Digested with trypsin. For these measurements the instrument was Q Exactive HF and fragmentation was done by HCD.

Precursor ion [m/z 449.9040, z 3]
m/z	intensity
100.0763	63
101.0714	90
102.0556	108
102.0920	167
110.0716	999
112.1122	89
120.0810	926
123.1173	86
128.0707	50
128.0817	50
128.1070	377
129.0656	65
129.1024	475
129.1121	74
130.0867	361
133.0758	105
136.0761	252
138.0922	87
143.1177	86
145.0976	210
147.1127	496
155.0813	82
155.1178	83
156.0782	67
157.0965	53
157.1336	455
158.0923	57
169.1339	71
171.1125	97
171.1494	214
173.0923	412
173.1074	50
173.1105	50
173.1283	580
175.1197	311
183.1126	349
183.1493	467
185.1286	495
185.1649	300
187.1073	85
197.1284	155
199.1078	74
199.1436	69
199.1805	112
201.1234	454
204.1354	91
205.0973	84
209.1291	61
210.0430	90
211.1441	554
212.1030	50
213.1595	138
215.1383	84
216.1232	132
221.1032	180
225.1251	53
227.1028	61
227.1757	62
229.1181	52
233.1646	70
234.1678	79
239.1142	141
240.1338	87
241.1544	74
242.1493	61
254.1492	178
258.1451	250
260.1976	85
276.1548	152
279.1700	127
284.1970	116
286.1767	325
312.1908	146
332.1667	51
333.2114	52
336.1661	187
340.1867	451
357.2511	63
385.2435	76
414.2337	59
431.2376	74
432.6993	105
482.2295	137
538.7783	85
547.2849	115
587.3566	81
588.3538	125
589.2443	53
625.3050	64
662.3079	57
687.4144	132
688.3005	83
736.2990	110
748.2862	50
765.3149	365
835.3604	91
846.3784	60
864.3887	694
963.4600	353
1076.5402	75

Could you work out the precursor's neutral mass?
Result 1346.690 Da; calc: (m/z − 1.00728) × 3.

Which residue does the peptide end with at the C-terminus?
That is lysine (K).

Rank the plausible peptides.
VTALVVCDRDEK
P(correct): 0.99

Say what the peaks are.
{"y1": 147.1127, "y2": 276.1548, "y4": 547.2849, "y5": 662.3079, "y6": 765.3149, "y7": 864.3887, "y7++": 432.6993, "y8": 963.4600, "y8++": 482.2295, "y9": 1076.5402, "y9++": 538.7783, "b2": 201.1234, "b4": 385.2435, "y1-H2O": 129.1024, "y1-NH3": 130.0867, "y2-H2O": 258.1451, "y6-NH3": 748.2862, "y7-H2O": 846.3784, "b2-H2O": 183.1126, "b3-H2O": 254.1492, "a2": 173.1283, "a4": 357.2511, "internal ALV": 284.1970, "internal TAL": 286.1767, "Imm-E": 102.0556, "Imm-R": 129.1121}

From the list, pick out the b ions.
b2 and b4.